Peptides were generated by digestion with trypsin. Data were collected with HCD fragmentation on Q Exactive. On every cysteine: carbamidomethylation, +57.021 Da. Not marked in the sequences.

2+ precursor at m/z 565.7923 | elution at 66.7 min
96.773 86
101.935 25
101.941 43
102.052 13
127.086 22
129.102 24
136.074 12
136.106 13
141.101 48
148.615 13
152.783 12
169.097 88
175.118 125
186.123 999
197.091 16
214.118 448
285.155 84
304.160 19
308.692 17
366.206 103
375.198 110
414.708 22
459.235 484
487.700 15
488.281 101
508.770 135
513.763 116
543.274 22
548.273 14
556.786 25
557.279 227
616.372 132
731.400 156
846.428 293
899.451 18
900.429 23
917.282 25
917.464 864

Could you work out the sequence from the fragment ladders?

Precursor: m/z 565.7923; charge: 2+; neutral mass: 1129.570 Da.

y series, read from the C-terminus, beginning at water plus a proton (19.018):
y1 175.118: +156.100 = R
y2 304.160: +129.042 = E
y3 375.198: +71.038 = A
y4 488.281: +113.083 = L/I
y5 616.372: +128.091 = K
y6 731.400: +115.028 = D
y7 846.428: +115.028 = D
y8 917.464: +71.036 = A
From the last y ion up to MH+: 213.11 = possibly G + R, or N + V

Reading the b ions from the N-terminus, with a proton (1.007) as the start:
b2 214.118: +213.111 = possibly G + R, or N + V
b3 285.155: +71.037 = A

Combined: (213.111 Da)ADDKLAER. These steps give only the mass of each gap. L is written for L/I.

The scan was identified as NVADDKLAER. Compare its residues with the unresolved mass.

213.111 = NV (calculated 213.111)
Its calculated mass is 1129.573 Da, and the precursor gives 1129.570.

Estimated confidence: 0.99
Explained peaks:
y1	175.12
a2	186.12
b2-17	197.09
b2	214.12
b3	285.16
y2	304.16
y5^2	308.69
y6^2	366.21
y3	375.20
y7-18^2	414.71
y8^2	459.24
y4	488.28
y9^2	508.77
prec-18^2	556.79
prec-17^2	557.28
y5	616.37
y6	731.40
y7	846.43
y8-18	899.45
y8	917.46